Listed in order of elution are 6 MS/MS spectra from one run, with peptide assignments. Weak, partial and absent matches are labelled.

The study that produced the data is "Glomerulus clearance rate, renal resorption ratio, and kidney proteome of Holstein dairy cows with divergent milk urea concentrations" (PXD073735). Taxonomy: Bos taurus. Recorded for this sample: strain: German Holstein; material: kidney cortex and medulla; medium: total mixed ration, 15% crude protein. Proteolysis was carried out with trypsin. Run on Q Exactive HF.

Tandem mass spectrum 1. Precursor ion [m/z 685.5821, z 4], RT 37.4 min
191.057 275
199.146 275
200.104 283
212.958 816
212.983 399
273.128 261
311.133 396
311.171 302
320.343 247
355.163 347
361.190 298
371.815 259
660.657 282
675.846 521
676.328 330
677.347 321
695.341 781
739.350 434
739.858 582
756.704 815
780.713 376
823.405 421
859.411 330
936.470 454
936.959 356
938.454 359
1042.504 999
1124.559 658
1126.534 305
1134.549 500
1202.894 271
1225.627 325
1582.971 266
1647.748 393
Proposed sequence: AAEGAAPSPDNPGDKHVSVNFVQDTSK isolated at M+1, probability 60%
Fragment matches: [(1042.504, "y19++"), (756.704, "y21+++"), (695.341, "y19+++"), (1124.559, "y10+"), (1134.549, "y21++"), (936.470, "y17++"), (311.133, "b4-H2O+"), (938.454, "y8+"), (677.347, "y6+"), (361.190, "int VNF"), (200.104, "int GAA")]

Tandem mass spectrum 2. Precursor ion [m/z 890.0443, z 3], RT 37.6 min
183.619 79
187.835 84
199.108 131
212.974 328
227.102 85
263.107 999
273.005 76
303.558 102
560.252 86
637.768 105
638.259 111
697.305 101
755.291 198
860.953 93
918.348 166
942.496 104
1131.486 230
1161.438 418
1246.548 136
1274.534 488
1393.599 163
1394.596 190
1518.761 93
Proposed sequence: SSEHENAYENIPEEEGKVC(+71.04)STPM(+15.99) isolated at M+1, probability 60%
Fragment matches: [(263.107, "y2+"), (1274.534, "b11+"), (1161.438, "b10+"), (755.291, "b7+"), (1394.596, "y12+ 13C"), (918.348, "b8+"), (1393.599, "y12+"), (199.108, "y2-CH4SO+"), (637.768, "b11++"), (697.305, "y12++"), (227.102, "int PE")]

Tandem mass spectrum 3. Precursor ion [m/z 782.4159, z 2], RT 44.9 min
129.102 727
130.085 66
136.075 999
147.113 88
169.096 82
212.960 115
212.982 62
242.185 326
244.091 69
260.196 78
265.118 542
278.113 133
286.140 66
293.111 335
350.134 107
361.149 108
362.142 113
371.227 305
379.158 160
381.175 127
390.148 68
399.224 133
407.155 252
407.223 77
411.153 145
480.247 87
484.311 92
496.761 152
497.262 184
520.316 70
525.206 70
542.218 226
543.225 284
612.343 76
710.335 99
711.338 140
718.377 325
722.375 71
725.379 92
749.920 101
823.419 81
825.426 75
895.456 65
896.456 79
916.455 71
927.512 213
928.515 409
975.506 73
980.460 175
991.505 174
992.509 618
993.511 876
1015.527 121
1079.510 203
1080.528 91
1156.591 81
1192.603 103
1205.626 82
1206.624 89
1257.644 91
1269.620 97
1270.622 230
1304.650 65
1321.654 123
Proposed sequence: LKEIVEESDIM(+15.99)LK isolated at M+1, probability 90%
Elemental formula: C68H119N15O24S; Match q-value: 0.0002
Fragment matches: [(129.102, "y1-H2O+"), (242.185, "b2+"), (371.227, "b3+"), (980.460, "y8+"), (1321.654, "y11+"), (1015.527, "y9-CH4SO+"), (1192.603, "y10+"), (749.920, "p-CH4SO++"), (725.379, "y12++"), (484.311, "b4+"), (147.113, "y1+"), (260.196, "y2+"), (916.455, "y8-CH4SO+"), (722.375, "y6+"), (520.316, "y4+"), (130.085, "y1-NH3+")]

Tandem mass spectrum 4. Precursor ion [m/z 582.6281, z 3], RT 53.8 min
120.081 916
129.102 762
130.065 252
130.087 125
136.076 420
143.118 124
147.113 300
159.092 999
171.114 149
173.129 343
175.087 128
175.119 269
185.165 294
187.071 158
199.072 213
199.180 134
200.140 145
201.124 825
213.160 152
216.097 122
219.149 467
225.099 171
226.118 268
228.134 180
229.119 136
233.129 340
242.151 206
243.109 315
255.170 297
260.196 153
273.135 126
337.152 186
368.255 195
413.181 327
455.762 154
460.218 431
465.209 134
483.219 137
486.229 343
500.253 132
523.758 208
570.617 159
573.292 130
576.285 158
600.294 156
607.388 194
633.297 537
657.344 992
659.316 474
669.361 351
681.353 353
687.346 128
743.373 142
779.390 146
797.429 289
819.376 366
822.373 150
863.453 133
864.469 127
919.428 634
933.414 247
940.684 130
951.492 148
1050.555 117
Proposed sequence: ENKEVVLNWFKDHS isolated at M+1, probability 99%
Elemental formula: C79H117N21O24; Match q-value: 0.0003
Fragment matches: [(159.092, "W immonium"), (120.081, "F immonium"), (633.297, "y5+"), (819.376, "y6+"), (681.353, "b6-H2O+"), (486.229, "y4+"), (243.109, "y2+"), (933.414, "y7+"), (523.758, "y8++"), (225.099, "y2-H2O+"), (576.285, "p-H2O+++"), (600.294, "b5+"), (743.373, "b12-NH3++"), (483.219, "b4-H2O+"), (573.292, "y9++"), (687.346, "y11++"), (216.097, "a2+")]

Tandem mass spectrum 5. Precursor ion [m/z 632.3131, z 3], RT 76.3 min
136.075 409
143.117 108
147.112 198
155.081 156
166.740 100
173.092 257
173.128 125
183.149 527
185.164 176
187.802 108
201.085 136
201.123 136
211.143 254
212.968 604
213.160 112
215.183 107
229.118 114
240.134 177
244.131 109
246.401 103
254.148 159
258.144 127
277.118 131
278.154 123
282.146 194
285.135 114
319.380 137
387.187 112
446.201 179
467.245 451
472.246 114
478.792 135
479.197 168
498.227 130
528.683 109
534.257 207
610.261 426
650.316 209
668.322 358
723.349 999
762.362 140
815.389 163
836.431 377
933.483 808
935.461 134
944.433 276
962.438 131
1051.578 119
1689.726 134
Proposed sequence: EAVEKEFEPLLNW(+31.99)MK, probability 85%; EAVEKEFEPLLNWM(+31.99)K, probability 5%
The doubt is over which residue is modified.
Elemental formula: C86H131N19O27S; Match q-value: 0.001
Fragment matches for the first candidate: [(723.349, "y5+"), (933.483, "y7+"), (183.149, "int PL-CO"), (467.245, "y7++"), (610.261, "y4+"), (836.431, "y6+"), (668.322, "b6-H2O+"), (944.433, "b8-H2O+"), (173.092, "a2+"), (211.143, "int PL"), (534.257, "int EKEF"), (147.112, "y1+"), (282.146, "b3-H2O+"), (446.201, "int LNW(+31.99)"), (240.134, "int EK-H2O"), (479.197, "y3-NH3+"), (815.389, "b7-H2O+"), (201.085, "b2+"), (201.123, "int VE-CO"), (962.438, "b8+"), (277.118, "int EF"), (258.144, "int EK"), (278.154, "y2+"), (229.118, "int VE"), (387.187, "int EKE")]

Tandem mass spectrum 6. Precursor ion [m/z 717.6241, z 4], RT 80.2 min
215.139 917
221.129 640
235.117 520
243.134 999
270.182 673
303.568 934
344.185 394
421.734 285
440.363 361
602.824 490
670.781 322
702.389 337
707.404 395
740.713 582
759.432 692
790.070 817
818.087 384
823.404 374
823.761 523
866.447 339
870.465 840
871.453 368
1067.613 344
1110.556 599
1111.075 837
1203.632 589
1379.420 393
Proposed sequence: GVLETFSGTETNKIWPHVYAFLQTK isolated at M+1, probability 55%
Fragment matches: [(870.465, "y7+"), (270.182, "b3+"), (1110.556, "y19++"), (1203.632, "y10+"), (740.713, "y19+++"), (707.404, "y6+"), (823.404, "b15-H2O++"), (866.447, "y22+++")]